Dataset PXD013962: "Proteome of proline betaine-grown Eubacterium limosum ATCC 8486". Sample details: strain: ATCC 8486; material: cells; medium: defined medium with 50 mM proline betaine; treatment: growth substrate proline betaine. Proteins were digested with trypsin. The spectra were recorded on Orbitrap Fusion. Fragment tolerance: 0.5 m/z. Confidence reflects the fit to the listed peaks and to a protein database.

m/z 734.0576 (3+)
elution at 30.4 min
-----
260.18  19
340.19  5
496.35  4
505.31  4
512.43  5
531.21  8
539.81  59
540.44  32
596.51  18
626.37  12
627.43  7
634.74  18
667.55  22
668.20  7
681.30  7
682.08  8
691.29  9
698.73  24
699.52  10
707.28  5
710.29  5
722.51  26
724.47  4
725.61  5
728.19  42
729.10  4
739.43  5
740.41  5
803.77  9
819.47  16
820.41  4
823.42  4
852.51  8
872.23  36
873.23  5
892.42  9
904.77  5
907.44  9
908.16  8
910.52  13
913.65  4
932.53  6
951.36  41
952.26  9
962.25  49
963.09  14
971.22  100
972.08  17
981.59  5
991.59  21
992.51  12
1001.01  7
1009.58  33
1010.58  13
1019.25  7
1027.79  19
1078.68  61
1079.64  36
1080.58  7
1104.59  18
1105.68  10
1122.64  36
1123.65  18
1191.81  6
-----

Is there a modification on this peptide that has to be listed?
No modifications to list.

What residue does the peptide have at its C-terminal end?
It is lysine (K).

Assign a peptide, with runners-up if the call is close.
1. EAVSAHDSLVLPELLNHDIK - very high, 99%

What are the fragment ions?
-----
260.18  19 y2+
340.19  5 ?
496.35  4 b10-H2O++
505.31  4 b10++
512.43  5 y4+
531.21  8 ?
539.81  59 y9++
540.44  32 ?
596.51  18 y10++
626.37  12 y5+
627.43  7 y5+ isotope
634.74  18 y17+++
667.55  22 y18+++
668.20  7 ?
681.30  7 ?
682.08  8 ?
691.29  9 y19+++
698.73  24 ?
699.52  10 ?
707.28  5 ?
710.29  5 b7+
722.51  26 b14-H2O++ or y6-NH3+
724.47  4 ?
725.61  5 ?
728.19  42 prec-H2O+++
729.10  4 ?
739.43  5 y6+
740.41  5 ?
803.77  9 y14++
819.47  16 ?
820.41  4 ?
823.42  4 ?
852.51  8 y7+
872.23  36 y15++
873.23  5 ?
892.42  9 b9-H2O+
904.77  5 ?
907.44  9 y16++
908.16  8 ?
910.52  13 b9+
913.65  4 b17++
932.53  6 ?
951.36  41 y17++
952.26  9 ?
962.25  49 b18-H2O++
963.09  14 ?
971.22  100 b18++
972.08  17 ?
981.59  5 y8+
991.59  21 b10-H2O+ or y18-H2O++
992.51  12 ?
1001.01  7 ?
1009.58  33 b10+
1010.58  13 b10+ isotope
1019.25  7 ?
1027.79  19 b19++
1078.68  61 y9+
1079.64  36 y9+ isotope
1080.58  7 ?
1104.59  18 b11-H2O+
1105.68  10 b11-H2O+ isotope
1122.64  36 b11+
1123.65  18 b11+ isotope
1191.81  6 y10+
-----

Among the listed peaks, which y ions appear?
y2, y4, y5, y6, y7, y8, y9, y10, y14, y15, y16, y17, y18 and y19.

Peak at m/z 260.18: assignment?
m/z 260.18, ion y2+, the last 2 residues (IK), charge 1+.

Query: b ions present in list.
b7, b9, b10, b11, b17, b18 and b19.